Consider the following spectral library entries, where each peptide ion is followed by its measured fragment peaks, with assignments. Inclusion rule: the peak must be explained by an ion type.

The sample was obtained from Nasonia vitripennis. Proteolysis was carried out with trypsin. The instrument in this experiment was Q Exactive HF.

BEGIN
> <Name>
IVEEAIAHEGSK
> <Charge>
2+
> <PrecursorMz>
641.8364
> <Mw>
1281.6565
102.055 [47] (imm(E))
110.071 [79] (imm(H))
129.102 [415] (y1-H2O)
130.086 [81] (y1-NH3)
147.112 [151] (y1)
185.165 [999] (a2)
201.123 [49] (int VE-CO)
213.159 [507] (b2)
229.119 [88] (int VE)
259.092 [75] (int EE)
291.166 [104] (y3)
330.129 [86] (int EEA)
342.202 [104] (b3)
420.209 [99] (y4)
429.196 [52] (int VEEA)
471.245 [75] (b4)
526.753 [184] (y10-H2O(2+))
535.758 [137] (y10(2+))
542.282 [66] (b5)
557.266 [199] (y5)
585.292 [171] (y11(2+))
628.304 [370] (y6)
632.828 [41] (parent-H2O(2+))
741.389 [234] (y7)
812.427 [276] (y8)
941.468 [295] (y9)
1052.499 [135] (y10-H2O)
1070.510 [691] (y10)
1169.577 [86] (y11)
END
Assignment confidence: 0.99

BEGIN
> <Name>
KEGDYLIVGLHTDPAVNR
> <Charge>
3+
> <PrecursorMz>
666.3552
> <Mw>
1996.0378
175.119 [129] (y1)
185.164 [295] (int IV-CO)
213.159 [128] (int IV)
240.134 [127] (b2-H2O)
258.144 [56] (b2)
289.161 [355] (y2)
336.121 [55] (int GDY)
446.225 [104] (y8-H2O(2+))
455.230 [147] (y8(2+))
540.284 [66] (y10(2+))
556.319 [999] (y5)
589.812 [77] (y11(2+))
646.356 [109] (y12(2+))
660.350 [103] (parent-H2O(3+))
660.679 [184] (parent-NH3(3+))
671.347 [121] (y6)
706.336 [106] (b6)
721.365 [111] (b13(2+))
772.393 [308] (y7)
784.423 [59] (y14(2+))
819.422 [124] (b7)
870.455 [111] (y16(2+))
909.452 [225] (y8)
926.455 [61] (y17-NH3(2+))
934.965 [94] (y17(2+))
975.517 [117] (b9)
1079.554 [208] (y10)
1088.597 [137] (b10)
1178.622 [122] (y11)
END
Assignment confidence: 0.99

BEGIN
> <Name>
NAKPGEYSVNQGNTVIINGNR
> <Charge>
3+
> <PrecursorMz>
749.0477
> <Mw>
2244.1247
158.091 [59] (a2)
175.119 [161] (y1)
226.154 [416] (int KP)
243.109 [64] (int NQ)
297.156 [70] (b3-NH3)
314.180 [74] (b3)
346.182 [74] (y3)
460.226 [277] (y4)
573.311 [575] (y5)
623.304 [84] (b12(2+))
686.394 [999] (y6)
721.840 [65] (b14-H2O(2+))
730.838 [76] (b14(2+))
785.456 [437] (y7)
829.379 [64] (b8-H2O)
830.367 [59] (b8-NH3)
847.398 [222] (b8)
886.502 [167] (y8)
929.454 [71] (b9-NH3)
946.459 [178] (b9)
1000.547 [194] (y9)
1039.551 [67] (y10-H2O)
1040.553 [149] (y10-NH3)
1057.575 [426] (y10)
1060.495 [188] (b10)
1185.624 [61] (y11)
1245.595 [77] (b12)
END
Assignment confidence: 0.99